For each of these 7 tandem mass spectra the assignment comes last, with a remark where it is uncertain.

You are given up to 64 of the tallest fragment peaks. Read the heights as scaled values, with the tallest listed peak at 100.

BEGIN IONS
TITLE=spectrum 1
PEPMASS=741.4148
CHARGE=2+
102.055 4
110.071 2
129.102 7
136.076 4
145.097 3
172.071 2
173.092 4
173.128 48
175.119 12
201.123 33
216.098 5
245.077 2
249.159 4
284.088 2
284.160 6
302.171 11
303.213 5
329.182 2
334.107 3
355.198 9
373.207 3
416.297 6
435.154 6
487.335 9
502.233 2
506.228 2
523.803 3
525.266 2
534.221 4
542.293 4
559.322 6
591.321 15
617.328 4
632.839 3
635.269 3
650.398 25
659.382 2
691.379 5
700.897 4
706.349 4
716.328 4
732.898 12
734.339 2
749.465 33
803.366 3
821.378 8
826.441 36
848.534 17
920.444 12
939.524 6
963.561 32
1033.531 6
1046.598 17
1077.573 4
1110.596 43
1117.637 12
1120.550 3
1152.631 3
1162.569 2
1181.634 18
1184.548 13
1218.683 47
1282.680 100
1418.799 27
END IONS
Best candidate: unidentified

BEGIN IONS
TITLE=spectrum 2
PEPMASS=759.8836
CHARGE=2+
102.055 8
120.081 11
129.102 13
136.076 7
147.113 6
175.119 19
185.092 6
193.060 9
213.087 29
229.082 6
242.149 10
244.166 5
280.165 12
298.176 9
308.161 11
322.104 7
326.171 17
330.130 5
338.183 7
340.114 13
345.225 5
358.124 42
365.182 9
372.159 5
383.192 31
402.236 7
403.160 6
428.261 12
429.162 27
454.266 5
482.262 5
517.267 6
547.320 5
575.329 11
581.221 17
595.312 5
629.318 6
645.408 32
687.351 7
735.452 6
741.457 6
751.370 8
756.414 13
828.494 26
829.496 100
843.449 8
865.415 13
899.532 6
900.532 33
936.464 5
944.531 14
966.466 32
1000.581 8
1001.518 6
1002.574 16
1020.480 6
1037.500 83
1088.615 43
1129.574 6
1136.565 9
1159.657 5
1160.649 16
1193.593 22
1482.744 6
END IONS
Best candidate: [Delta:H(2)C(2)]-EGLGVATNNVAEYR (0.85)
Calculated mass: 1517.7474 Da; Cleavages seen: 9 of 13; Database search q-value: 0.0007
Marked peaks:
1037.500 y9
966.466 y8
383.192 b4
213.087 b2
1193.593 y11
175.119 y1
326.171 b3
865.415 y7
308.161 b3-H2O
1136.565 y10
365.182 b4-H2O
298.176 a3
102.055 imm(E)
751.370 y6
136.076 imm(Y)
338.183 y2
1020.480 y9-NH3
185.092 a2
454.266 a5
482.262 b5

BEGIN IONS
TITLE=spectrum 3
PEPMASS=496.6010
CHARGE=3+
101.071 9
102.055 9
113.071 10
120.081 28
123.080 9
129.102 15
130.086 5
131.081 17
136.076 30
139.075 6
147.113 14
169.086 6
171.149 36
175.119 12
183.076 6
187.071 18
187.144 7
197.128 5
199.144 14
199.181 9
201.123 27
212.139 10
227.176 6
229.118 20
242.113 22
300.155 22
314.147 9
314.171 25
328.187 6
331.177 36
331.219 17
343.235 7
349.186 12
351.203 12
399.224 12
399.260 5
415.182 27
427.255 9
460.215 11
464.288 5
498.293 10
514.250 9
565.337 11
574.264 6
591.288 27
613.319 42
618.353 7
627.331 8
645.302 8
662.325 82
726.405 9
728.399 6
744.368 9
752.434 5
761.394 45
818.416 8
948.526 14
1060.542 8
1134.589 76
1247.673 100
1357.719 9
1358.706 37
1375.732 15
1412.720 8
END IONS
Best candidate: EHFAKLAVDAVMR with an M+1 precursor (0.60); alternatively TGLTPEKVAESIDK (0.05)
More than one sequence is compatible with the scan.
Marked peaks (first sequence):
761.394 y7
613.319 b5
120.081 imm(F)
591.288 y5
399.224 b7++
175.119 y1
102.055 a1
726.405 b6
1357.719 y12
744.368 y7-NH3
574.264 y5-NH3

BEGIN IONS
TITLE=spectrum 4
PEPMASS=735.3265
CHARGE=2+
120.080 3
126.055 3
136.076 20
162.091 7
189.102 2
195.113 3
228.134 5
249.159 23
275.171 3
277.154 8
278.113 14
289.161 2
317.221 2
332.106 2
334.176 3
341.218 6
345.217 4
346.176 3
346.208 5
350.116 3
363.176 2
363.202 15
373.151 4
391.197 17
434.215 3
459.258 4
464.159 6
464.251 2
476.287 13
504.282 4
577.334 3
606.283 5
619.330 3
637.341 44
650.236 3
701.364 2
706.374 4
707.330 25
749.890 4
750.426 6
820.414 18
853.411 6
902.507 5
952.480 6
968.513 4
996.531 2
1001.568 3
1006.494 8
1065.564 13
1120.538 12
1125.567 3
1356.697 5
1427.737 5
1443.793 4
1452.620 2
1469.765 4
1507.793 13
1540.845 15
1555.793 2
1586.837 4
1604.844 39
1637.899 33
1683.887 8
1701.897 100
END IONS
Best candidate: [Acetyl]-FC[Carbamidomethyl]NWITSTENR (0.90)
Calculated mass: 1468.6405 Da; Cleavages seen: 6 of 10; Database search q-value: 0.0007
Marked peaks:
707.330 y6
820.414 y7
1120.538 y9
1006.494 y8
162.091 a1
464.159 b3
606.283 y5
350.116 b2
120.080 imm(F)
650.236 b4
289.161 y2
332.106 b2-H2O

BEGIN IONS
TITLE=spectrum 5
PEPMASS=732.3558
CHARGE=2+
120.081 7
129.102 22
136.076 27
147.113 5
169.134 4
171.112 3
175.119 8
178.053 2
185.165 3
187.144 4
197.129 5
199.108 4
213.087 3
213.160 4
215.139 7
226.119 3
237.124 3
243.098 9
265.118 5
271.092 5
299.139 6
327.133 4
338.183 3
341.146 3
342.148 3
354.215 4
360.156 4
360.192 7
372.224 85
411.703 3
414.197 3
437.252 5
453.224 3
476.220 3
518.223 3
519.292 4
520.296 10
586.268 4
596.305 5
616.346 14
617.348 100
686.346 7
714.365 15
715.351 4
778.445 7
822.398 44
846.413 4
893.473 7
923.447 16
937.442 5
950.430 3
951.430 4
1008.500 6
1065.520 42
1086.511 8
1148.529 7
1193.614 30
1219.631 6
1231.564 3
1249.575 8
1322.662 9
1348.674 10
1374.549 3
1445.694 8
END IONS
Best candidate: [Delta:H(2)C(2)]-DEKGDDELVVYR (0.75)
Marked peaks:
1065.520 y9
1193.614 y10
136.076 imm(Y)
243.098 a2
1322.662 y11
175.119 y1
778.445 y6
893.473 y7
1008.500 y8
271.092 b2
437.252 y3
519.292 y4-NH3
338.183 y2

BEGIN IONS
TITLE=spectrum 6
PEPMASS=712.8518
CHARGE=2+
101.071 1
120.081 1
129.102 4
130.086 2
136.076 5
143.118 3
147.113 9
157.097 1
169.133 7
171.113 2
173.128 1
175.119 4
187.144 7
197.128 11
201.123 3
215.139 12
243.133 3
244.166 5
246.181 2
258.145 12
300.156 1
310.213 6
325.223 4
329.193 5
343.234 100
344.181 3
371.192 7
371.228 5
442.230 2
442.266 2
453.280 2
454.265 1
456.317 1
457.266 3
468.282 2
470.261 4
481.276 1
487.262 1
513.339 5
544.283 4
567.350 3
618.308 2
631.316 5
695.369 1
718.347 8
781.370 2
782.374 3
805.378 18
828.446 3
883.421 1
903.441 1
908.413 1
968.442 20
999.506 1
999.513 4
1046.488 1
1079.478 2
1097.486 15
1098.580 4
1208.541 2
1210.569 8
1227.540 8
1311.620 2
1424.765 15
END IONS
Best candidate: ITIEYSSSGSAPGR (0.75)
Marked peaks:
968.442 y10
805.378 y9
1097.486 y11
215.139 b2
197.128 b2-H2O
1210.569 y12
718.347 y8
187.144 a2
310.213 b3-H2O
136.076 imm(Y)
631.316 y7
329.193 y3
544.283 y6
175.119 y1
457.266 b4
344.181 int TIE
1311.620 y13
1079.478 y11-H2O
487.262 y5

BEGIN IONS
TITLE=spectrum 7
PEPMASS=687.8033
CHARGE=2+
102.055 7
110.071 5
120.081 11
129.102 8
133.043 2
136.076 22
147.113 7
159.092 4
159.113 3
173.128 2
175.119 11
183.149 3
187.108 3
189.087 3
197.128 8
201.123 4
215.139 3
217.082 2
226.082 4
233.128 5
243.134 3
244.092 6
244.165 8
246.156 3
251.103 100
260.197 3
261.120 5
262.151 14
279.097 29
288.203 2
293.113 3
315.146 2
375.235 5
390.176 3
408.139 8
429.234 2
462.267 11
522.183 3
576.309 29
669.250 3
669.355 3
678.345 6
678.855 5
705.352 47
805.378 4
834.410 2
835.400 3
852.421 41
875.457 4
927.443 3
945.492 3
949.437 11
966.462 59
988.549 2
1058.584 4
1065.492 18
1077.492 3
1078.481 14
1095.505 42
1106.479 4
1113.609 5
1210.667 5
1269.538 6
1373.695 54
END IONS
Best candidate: DYENFENSISR with an M+1 precursor (0.99)
Calculated mass: 1372.5895 Da; Cleavages seen: 9 of 10; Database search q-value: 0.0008
Marked peaks:
251.103 a2
966.462 y8
705.352 y6
1095.505 y9
852.421 y7
279.097 b2
576.309 y5
136.076 imm(Y)
1078.481 y9-NH3
262.151 y2
120.081 imm(F)
462.267 y4
175.119 y1
949.437 y8-NH3
408.139 b3
102.055 imm(E)
244.092 int EN
375.235 y3
226.082 int EN-H2O
201.123 int SI
293.113 int YE
1077.492 y9-H2O
522.183 b4
669.250 b5
835.400 y7-NH3
834.410 y7-H2O
173.128 int SI-CO

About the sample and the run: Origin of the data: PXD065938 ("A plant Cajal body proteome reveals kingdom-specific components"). Sample species: Nicotiana benthamiana. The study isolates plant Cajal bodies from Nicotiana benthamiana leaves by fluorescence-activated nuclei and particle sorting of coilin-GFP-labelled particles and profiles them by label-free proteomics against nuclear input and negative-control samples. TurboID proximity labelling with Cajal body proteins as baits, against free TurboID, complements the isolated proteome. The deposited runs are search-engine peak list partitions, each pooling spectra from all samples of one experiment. Proteolysis: trypsin. Multiply charged fragments may be listed at their singly charged m/z, since the data were charge-deconvoluted.